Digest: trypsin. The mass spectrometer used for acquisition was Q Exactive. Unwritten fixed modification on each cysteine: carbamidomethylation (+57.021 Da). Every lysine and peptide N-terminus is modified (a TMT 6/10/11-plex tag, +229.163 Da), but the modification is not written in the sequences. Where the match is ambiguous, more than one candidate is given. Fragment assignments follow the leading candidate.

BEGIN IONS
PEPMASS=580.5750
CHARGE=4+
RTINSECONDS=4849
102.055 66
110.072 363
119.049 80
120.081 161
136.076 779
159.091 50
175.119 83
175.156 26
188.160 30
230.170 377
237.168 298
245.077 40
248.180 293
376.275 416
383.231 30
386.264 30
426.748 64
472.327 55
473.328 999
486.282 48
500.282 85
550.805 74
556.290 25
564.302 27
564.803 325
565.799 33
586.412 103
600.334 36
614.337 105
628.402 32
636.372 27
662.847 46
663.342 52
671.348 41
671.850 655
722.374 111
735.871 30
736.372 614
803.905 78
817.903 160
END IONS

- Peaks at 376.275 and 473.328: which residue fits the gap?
  The interval measures 97.053 and matches proline (P), residue mass 97.053.

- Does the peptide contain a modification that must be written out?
  No, there is none to report.

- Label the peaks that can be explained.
  imm(E) = 102.055; imm(H) = 110.072; imm(F) = 120.081; imm(Y) = 136.076; cleaved tag = 230.170; y2++ = 237.168; internal DE = 245.077; y1 = 376.275; b4++ = 383.231; b5++ = 426.748; y2 = 473.328; b6++ = 500.282; b7-NH3++ = 556.290; b7++ = 564.803; y3 = 586.412; b8++ = 614.337; b3 = 628.402; b9-H2O++ = 662.847; b9-NH3++ = 663.342; b9++ = 671.850; b10++ = 736.372; b11++ = 817.903

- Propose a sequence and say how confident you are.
  RIEHSFEVDEYVLPK (confident)